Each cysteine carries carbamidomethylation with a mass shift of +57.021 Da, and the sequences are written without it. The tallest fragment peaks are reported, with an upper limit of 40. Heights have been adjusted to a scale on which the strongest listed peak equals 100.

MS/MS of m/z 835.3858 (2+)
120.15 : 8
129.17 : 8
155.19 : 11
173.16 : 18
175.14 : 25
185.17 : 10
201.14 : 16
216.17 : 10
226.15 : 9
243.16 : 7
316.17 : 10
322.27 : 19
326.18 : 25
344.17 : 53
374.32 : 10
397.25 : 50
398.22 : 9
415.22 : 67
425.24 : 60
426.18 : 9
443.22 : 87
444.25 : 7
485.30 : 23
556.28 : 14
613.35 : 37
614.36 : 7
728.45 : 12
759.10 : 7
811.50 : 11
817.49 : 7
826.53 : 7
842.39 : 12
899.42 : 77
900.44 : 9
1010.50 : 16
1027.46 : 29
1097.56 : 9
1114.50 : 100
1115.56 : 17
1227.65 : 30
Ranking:
1. (pyro)-QMTVLSQGNDQYFR 0.99
Formula: C72H108N20O24S
Precursor error: +0.3 ppm
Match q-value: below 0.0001
Precursor neutral mass: 1668.757 Da
Order not fixed by the main ion series: Q1-M2
Ion assignments:
175.14 y1
322.27 y2
485.30 y3
613.35 y4
728.45 y5
842.39 y6
899.42 y7
1027.46 y8
1114.50 y9
1227.65 y10
243.16 b2
344.17 b3
443.22 b4
556.28 b5
1010.50 y8-NH3
1097.56 y9-NH3
226.15 b2-NH3
326.18 b3-H2O
425.24 b4-H2O
316.17 a3
415.22 a4
826.53 precursor-H2O²⁺
120.15 imm(F)
444.25 b4+i
900.44 y7+i
1115.56 y9+i

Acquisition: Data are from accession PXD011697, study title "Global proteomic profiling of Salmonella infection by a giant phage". Taxonomy: Salmonella phage SPN3US. Sample conditions: material: cells; medium: M9CA medium with glucose. Protease: trypsin. Instrument used: Orbitrap Fusion Lumos. MS2 resolution: low (0.5 m/z tolerance).